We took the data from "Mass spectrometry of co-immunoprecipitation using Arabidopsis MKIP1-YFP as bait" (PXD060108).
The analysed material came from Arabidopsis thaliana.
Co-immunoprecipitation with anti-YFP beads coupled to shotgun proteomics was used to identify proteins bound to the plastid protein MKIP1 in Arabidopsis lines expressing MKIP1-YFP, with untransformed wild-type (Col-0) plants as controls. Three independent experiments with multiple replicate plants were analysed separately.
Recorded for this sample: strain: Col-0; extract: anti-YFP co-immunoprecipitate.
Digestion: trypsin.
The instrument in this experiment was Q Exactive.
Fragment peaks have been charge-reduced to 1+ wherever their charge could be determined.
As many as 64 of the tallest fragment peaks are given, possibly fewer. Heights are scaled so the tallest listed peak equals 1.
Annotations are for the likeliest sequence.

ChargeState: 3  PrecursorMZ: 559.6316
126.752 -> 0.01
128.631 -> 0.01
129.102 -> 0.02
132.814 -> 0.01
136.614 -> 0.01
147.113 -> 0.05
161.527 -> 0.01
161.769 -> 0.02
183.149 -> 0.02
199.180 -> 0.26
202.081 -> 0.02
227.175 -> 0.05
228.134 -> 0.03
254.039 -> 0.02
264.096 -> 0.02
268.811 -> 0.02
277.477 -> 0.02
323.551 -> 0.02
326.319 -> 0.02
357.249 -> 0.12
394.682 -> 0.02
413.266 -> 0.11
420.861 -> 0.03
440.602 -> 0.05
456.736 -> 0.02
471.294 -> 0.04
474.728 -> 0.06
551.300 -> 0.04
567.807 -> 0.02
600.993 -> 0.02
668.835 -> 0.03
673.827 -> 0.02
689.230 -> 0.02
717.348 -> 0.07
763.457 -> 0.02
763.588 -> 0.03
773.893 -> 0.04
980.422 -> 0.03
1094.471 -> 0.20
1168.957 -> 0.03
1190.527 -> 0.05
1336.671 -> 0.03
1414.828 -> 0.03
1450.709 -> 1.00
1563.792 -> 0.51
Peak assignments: y(13) (1450.709), y(14) (1563.792), a(2) (199.180), y(3) (357.249), y(13)-NH3^2 (717.348), b(2) (227.175), y(1) (147.113), y(14)-NH3^2 (773.893), y(4) (471.294), y(12) (1336.671), y(12)^2 (668.835), int(IN) (228.134), int(NS) (202.081), y(10)^2 (567.807), y(1)-H2O (129.102)
First choice: IINSDEVQSVVNPIK + a sodium ion in place of a proton (+21.982 Da) (site open), probability 90%
Observed mass: 1675.873 Da